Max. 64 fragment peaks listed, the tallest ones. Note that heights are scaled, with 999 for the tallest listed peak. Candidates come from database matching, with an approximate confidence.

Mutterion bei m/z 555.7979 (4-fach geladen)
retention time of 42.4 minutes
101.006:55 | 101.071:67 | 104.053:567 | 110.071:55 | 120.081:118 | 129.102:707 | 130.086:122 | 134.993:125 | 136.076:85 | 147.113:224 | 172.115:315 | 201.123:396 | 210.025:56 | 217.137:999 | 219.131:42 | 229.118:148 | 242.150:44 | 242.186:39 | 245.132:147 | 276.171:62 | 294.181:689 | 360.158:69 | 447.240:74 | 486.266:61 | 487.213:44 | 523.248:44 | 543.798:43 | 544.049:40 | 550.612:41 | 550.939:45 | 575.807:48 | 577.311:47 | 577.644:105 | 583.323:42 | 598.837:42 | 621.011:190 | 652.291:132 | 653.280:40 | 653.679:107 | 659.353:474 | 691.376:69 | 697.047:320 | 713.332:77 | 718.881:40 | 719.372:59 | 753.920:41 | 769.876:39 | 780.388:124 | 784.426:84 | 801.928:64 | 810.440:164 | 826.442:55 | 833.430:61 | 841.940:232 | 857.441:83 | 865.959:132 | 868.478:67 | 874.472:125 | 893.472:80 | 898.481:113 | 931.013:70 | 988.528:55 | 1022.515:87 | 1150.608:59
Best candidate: MLDLQNNKIKEIKENDFK (99%)
Formula: C97H162N26O31S; Calculated monoisotopic mass: 2219.1620 Da; Mass error: +0.2 ppm; Matched intensity: 74%; Protein match: Asporin (ASPN, Q9BXN1); Position in protein: 106-123; Measured neutral mass: 2219.162 Da; Stretches of unproven order: N6-I9, N15-D16
Marked peaks:
imm(Q): 101.071
imm(M): 104.053
imm(F): 120.081
y1-H2O: 129.102
y1-NH3: 130.086
y1: 147.113
internal-LD-CO: 201.123
a2: 217.137
internal-LD: 229.118
internal-LQ: 242.150
internal-KI: 242.186
b2: 245.132
y2-H2O: 276.171
y2: 294.181
b3: 360.158
y7^2: 447.240
internal-KEND: 487.213
y4: 523.248
y9^2: 575.807
y15^3: 621.011
y5: 652.291
y16^3: 659.353
y17^3: 697.047
y6: 780.388
y13-NH3^2: 801.928
y13^2: 810.440
y14-NH3^2: 865.959
y14^2: 874.472
y7: 893.472
y15^2: 931.013
y16^2: 988.528
y8: 1022.515
y9: 1150.608

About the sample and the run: organism=Homo sapiens. Sample details: run type: fraction series; material: ureter tissue; clinical group: healthy; extract: whole tissue protein extract, OFFGel isoelectric focusing prefractionation, tryptic digest; method: Q Exactive, 120 min reversed-phase gradient, DDA; fraction: OFFGel fraction 9. The proteins had been digested by trypsin. Fragmented using HCD.